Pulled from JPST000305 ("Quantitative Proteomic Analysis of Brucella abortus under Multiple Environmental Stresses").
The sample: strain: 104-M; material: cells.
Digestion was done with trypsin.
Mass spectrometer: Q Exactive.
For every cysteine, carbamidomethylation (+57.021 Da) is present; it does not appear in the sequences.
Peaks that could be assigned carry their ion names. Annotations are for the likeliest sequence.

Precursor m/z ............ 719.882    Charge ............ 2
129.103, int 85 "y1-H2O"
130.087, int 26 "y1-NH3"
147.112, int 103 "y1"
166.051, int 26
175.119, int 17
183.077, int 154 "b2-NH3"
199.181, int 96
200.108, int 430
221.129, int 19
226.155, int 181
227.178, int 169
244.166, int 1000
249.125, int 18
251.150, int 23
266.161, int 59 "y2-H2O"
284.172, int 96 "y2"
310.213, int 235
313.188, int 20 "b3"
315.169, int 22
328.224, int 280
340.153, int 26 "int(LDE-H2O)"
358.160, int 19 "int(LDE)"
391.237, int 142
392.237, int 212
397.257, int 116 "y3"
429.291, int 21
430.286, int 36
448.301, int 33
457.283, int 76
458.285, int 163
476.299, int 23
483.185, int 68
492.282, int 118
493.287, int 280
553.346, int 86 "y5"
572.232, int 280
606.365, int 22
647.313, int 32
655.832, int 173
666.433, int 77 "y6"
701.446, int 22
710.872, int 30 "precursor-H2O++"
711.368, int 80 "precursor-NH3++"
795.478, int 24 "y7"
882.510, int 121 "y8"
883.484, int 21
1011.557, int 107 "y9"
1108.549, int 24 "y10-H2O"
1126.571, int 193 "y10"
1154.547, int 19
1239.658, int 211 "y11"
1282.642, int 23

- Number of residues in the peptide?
  13 residues.

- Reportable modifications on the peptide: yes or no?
  No reportable modification.

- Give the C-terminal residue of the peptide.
  Lysine, written K.

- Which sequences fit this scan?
  AQLDESELGVLHK (99%)

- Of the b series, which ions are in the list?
  b3.